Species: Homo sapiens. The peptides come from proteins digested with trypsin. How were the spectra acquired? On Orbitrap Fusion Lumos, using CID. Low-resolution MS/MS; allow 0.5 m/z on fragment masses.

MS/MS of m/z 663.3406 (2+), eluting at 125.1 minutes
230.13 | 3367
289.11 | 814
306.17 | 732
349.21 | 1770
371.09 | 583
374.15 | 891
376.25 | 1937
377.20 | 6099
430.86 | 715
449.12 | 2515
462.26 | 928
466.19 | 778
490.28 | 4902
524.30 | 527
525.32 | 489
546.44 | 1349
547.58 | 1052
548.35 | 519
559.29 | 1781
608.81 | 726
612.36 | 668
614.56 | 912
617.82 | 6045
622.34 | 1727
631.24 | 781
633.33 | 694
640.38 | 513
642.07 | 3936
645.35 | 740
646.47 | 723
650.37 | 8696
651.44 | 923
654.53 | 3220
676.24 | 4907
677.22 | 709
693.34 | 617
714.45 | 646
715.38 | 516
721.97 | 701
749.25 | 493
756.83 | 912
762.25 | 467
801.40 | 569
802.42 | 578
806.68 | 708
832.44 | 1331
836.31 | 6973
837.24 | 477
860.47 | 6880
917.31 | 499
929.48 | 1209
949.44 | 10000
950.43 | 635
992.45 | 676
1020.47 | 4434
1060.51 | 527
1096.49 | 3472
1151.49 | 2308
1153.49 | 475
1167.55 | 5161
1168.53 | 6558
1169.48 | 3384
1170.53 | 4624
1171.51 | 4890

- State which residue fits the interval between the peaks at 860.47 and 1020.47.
  The interval measures 160.00 and matches cysteine (C) with carbamidomethylation, residue mass 160.03.

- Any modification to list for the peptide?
  Affirmative: a TMT 6/10/11-plex tag on the N-terminus, carbamidomethylation on C3 and carbamidomethylation on C6.

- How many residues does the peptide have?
  The peptide has 8 residues.

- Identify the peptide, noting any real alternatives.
  (tmt)-FLC(cam)PLC(cam)MR (confident, 99%)

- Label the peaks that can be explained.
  {"y(2)-NH3": 289.11, "y(2)": 306.17, "a(1)": 349.21, "b(1)": 377.20, "y(3)-NH3": 449.12, "a(2)": 462.26, "y(3)": 466.19, "b(2)": 490.28, "a(3)": 622.34, "b(3)-NH3": 633.33, "b(3)": 650.37, "b(3) iso1": 651.44, "prec-H2O++": 654.53, "y(5)": 676.24, "y(5) iso1": 677.22, "a(5)": 832.44, "y(6)": 836.31, "y(6) iso1": 837.24, "b(5)": 860.47, "y(7)": 949.44, "y(7) iso1": 950.43, "a(6)": 992.45, "b(6)": 1020.47, "b(7)": 1151.49}

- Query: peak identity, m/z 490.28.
  m/z 490.28 is identified as b(2), representing the first 2 residues (FL), charge 1+.

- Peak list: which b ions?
  b1, b2, b3, b5, b6 and b7.

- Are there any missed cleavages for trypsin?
  Zero missed sites.